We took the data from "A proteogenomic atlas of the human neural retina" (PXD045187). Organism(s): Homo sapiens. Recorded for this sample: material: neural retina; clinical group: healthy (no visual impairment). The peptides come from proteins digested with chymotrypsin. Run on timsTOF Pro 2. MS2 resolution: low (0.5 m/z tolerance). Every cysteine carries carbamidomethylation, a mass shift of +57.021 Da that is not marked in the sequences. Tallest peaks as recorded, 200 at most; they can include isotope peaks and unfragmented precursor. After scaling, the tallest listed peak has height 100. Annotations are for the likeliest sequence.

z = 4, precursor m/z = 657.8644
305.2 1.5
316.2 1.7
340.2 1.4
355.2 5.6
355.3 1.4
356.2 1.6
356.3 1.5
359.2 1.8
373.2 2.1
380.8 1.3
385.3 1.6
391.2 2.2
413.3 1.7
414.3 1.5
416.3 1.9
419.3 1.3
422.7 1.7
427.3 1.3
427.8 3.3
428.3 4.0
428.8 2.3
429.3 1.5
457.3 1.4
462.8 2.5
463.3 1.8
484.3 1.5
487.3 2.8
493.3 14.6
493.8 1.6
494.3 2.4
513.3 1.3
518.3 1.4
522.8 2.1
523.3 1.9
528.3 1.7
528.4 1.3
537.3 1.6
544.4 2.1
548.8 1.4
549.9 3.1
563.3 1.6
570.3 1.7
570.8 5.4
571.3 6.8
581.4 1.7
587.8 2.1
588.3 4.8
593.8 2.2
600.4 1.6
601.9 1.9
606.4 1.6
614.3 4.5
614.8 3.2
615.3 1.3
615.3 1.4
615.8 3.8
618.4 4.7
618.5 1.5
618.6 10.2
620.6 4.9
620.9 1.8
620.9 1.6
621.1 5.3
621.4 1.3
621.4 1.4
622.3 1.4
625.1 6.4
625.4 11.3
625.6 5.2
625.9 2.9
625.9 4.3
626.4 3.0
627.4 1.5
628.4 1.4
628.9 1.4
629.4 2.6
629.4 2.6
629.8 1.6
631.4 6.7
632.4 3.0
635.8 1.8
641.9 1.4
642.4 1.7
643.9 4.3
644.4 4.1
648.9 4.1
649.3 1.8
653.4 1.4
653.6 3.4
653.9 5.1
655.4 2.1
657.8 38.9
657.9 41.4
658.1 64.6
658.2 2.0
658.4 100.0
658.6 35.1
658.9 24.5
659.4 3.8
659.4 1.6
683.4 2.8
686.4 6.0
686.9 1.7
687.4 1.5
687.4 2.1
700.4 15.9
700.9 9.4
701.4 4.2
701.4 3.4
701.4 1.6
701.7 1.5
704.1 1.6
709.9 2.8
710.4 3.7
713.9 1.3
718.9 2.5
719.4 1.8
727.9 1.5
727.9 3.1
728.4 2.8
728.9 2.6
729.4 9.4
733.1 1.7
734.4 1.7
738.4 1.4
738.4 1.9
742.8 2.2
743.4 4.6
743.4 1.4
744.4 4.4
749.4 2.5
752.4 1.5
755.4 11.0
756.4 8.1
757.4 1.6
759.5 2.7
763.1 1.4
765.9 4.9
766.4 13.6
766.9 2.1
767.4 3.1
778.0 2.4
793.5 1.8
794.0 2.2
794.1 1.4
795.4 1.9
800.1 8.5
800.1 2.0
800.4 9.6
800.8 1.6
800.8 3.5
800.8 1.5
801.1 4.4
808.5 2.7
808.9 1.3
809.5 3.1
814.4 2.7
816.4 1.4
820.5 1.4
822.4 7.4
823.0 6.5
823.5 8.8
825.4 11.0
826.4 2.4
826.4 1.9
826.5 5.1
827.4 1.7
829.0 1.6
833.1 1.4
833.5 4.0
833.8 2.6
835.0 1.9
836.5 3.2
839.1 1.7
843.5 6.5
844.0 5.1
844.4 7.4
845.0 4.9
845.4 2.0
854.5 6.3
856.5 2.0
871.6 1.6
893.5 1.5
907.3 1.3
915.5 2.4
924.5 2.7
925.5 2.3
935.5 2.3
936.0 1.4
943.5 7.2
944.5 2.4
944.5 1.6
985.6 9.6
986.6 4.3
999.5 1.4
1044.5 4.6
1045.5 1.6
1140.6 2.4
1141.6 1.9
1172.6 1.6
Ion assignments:
359.2 → y3
385.3 → b3
416.3 → y4
544.4 → y5
631.4 → y6
632.4 → y6 M+1
700.4 → b14++ or y13++
743.4 → b7
759.5 → y7
765.9 → b15++
822.4 → b16++
843.5 → y16++
844.4 → b8
985.6 → y9
986.6 → y9 M+1
1044.5 → b10
1045.5 → b10 M+1
1172.6 → b11
Peptide matches:
#1 VERSAAETVTKGGIMLPEKSQGKVL 0.99
Modifications: none
Elemental formula: C113H198N32O37S
Calculated monoisotopic mass: 2627.4316 Da
Error: -1.2 ppm
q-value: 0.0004
From protein: 10 kDa heat shock protein, mitochondrial (HSPE1, P61604)
Protein positions: 18-42
Taxon: Homo sapiens
Observed mass: 2627.428 Da